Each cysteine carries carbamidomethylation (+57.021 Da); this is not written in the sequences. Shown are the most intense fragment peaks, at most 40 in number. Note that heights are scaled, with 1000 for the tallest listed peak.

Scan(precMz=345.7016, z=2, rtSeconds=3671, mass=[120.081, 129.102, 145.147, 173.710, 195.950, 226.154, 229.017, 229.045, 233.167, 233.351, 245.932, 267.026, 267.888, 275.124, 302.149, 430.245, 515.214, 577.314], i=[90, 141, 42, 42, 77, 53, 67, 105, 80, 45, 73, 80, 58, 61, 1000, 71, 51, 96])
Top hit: unknown
Measured neutral mass: 689.389 Da

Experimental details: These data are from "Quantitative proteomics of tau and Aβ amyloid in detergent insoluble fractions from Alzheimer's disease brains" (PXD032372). Organism(s): Homo sapiens. Recorded for this sample: material: frontal cortex; clinical group: Alzheimer's disease. Digestion enzyme: trypsin. MS2 spectra: HCD, acquired on Orbitrap Eclipse.